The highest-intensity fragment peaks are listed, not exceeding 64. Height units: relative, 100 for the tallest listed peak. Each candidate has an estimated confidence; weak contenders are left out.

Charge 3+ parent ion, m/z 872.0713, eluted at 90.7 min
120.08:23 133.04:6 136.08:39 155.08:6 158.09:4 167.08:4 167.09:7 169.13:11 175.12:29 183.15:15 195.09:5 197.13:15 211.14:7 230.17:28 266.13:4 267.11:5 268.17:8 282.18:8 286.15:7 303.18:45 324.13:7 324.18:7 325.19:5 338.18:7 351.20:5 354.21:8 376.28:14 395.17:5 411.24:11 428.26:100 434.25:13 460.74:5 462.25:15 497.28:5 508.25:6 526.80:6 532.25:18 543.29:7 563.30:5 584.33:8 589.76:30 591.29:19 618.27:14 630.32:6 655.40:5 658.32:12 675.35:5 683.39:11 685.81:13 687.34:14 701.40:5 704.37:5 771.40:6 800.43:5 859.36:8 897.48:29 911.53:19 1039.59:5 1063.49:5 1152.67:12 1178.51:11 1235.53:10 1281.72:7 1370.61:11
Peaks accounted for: 120.08 is F immonium | 133.04 is C(cam) immonium | 136.08 is Y immonium | 155.08 is int GP | 158.09 is y1-NH3 | 169.13 is int PV-CO | 175.12 is y1 | 183.15 is int PL-CO | 197.13 is int PV | 211.14 is int PL | 230.17 is whole tag | 268.17 is int PLG | 338.18 is b3^2 | 354.21 is y3-NH3 | 411.24 is y4-NH3 | 428.26 is y4 | 532.25 is b6^2 | 543.29 is y5 | 589.76 is b7^2 | 618.27 is b8^2 | 630.32 is y6 | 658.32 is b3-NH3 | 675.35 is b3 | 687.34 is y7 | 771.40 is b4-NH3 | 800.43 is y8 | 859.36 is b12^2 | 897.48 is y9 | 1063.49 is b6 | 1178.51 is b7 | 1235.53 is b8
Sequence: (tmt)-RC(cam)ELC(cam)DDGYFGDPLGSN(deam)GPVR (very high, 99%)
Molecular formula: C107[13C]4H169N30[15N]O38S2; Monoisotopic mass: 2613.1791 Da; Bond coverage: 11 of 20; Protein: Laminin subunit gamma-1 (Lamc1, P02468); Position in protein: 801-821; Organism: Mus musculus; Residues whose order the peaks leave open: R1-E3, L4-D6, Y9-D12, G18-V20

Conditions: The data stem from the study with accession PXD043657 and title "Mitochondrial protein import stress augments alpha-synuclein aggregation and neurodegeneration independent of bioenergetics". The sample under study is from Mus musculus. The sample: material: spinal cord, Triton X-100 insoluble fraction; extract: 0.5% Triton X-100 insoluble fraction. Proteins were cut into peptides with trypsin. Run on Orbitrap Fusion Lumos.